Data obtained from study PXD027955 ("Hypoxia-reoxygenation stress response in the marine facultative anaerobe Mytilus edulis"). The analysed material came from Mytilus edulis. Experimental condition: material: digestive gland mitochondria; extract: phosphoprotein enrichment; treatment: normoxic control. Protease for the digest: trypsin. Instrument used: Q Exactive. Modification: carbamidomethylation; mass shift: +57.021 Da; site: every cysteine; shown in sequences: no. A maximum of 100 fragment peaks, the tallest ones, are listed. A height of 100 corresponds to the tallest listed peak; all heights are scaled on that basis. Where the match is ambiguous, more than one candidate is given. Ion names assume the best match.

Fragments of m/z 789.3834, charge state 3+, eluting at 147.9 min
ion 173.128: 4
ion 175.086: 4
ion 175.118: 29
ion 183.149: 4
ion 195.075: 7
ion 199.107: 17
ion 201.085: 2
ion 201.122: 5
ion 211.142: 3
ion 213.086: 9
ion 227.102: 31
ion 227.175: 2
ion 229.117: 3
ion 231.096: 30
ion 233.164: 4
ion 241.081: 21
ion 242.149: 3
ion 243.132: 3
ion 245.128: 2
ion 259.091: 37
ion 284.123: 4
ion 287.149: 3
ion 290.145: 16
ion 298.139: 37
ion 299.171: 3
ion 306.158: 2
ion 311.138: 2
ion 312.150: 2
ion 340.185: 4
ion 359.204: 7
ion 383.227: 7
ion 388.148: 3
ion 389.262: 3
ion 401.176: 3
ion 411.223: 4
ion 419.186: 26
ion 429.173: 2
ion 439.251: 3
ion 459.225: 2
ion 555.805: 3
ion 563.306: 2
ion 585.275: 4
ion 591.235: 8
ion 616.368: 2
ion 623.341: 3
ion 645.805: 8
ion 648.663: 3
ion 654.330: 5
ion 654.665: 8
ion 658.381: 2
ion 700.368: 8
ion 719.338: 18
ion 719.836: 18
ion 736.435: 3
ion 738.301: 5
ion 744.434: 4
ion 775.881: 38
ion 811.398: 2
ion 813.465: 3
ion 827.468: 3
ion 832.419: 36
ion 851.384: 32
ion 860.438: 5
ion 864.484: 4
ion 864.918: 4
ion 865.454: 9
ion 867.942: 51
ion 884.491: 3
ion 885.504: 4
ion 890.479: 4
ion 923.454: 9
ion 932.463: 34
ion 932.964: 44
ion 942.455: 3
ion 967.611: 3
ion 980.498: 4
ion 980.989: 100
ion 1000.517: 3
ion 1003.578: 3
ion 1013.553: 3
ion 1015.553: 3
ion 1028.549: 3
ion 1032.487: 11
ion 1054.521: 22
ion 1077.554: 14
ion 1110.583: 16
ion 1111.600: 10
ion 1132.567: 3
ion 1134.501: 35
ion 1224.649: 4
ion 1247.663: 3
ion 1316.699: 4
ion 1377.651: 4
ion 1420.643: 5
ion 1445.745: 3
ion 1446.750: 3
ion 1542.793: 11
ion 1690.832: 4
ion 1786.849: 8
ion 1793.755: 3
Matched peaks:
y17++: 980.99
y15++: 867.94
y16++ isotope: 932.96
y13++: 775.88
b2: 259.09
int. PEA: 298.14
y14++: 832.42
y10: 1134.50
y16++: 932.46
y7: 851.38
int. PE: 227.10
a2: 231.10
y1: 175.12
y3: 419.19
y18++: 1054.52
b2-H2O: 241.08
y12++ isotope: 719.84
y12++: 719.34
int. PE-CO: 199.11
y2: 290.15
y16-H2O++: 923.45
y5: 591.24
y17+++ isotope: 654.67
y11++: 645.81
y6: 738.30
int. DI-CO: 201.12
y12-NH3: 1420.64
y17+++: 654.33
int. PEAI: 411.22
int. PAD: 284.12
b3-H2O: 388.15
y3-H2O: 401.18
int. DI: 229.12
int. FP: 245.13
int. EA: 201.09
int. II: 227.18
Possible identities:
1) EEFPEAIIFRPADIFGDEDR (confidence 0.99)
PTMs: none
Elemental formula: C107H156N26O35
Theoretical neutral mass: 2365.1226 Da
Matched intensity: 72%
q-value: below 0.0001
Protein's organism: Mytilus edulis